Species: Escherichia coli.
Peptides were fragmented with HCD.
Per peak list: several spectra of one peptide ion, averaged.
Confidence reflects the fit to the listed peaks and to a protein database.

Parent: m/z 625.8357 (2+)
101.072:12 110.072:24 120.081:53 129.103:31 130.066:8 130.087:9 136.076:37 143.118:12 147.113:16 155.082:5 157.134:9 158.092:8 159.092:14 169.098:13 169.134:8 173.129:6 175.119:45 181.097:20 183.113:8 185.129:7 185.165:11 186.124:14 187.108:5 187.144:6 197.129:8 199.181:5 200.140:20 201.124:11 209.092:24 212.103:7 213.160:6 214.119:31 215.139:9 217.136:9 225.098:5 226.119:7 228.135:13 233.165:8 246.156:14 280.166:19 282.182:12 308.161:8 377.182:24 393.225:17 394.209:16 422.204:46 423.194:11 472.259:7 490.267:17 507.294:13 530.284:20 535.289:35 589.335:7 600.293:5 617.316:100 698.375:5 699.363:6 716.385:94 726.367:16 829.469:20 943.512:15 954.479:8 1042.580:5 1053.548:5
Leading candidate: Q(-17.03)PVNIVSHFAR - very high, 99%
Modified residues: cyclisation to pyroglutamate on Q1 | Species: Escherichia coli | Order taken from the database: Q1-P2
Peak identities: y(1) 175.119, y(2) 246.156, y(3) 393.225, y(4) 530.284, y(5) 617.316, y(6) 716.385, y(7) 829.469, y(8) 943.512, y(8)++ 472.259, y(9) 1042.580, b(2) 209.092, b(3) 308.161, b(4) 422.204, b(5) 535.289, y(1)-NH3 158.092, y(5)-NH3 600.293, y(6)-H2O 698.375, y(6)-NH3 699.363, a(2) 181.097, a(3) 280.166, a(4) 394.209, a(5) 507.294, internal VS-H2O 169.098, internal PV-CO 169.134, internal IV-CO 185.165, internal VN-CO 186.124, internal VS 187.108, internal PV 197.129, internal NI-CO 200.140, internal IV 213.160, internal VN 214.119, internal SH 225.098, internal NI 228.135, imm H 110.072, imm F 120.081